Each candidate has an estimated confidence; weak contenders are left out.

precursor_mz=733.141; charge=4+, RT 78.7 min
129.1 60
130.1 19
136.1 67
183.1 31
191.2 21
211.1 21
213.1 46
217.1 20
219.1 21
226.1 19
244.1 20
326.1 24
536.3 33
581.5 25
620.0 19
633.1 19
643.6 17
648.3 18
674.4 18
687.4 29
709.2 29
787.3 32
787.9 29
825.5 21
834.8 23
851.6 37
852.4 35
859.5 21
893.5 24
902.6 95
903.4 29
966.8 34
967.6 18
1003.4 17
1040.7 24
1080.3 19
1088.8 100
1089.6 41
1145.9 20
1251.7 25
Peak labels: [(687.4, "y11^2"), (787.3, "y13^2"), (902.6, "y15^2"), (966.8, "y16^2"), (1088.8, "y18^2"), (834.8, "y21^3"), (219.1, "b2"), (851.6, "b8"), (893.5, "y15-18^2"), (191.2, "a2")]
Call: AFPLPDIPFQTELSSQQVTLKERER, probability 90%
Theoretical neutral mass: 2928.5345 Da
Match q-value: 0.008
Neutral mass: 2928.535 Da
Order not shown by the fragments: A1-F2, P3-L4, P5-I7, T11-E12, L13-S14, S15-R25

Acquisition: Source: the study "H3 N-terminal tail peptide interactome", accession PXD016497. In terms of species, the sample is from Xenopus laevis. Recorded for this sample: material: egg extract; extract: biotinylated H3.3 N-terminal tail peptide pull-down, streptavidin beads. Enzymatic digestion was performed using trypsin. MS/MS on Orbitrap Fusion, fragmentation by HCD. Fragment m/z values are accurate only to about 0.5.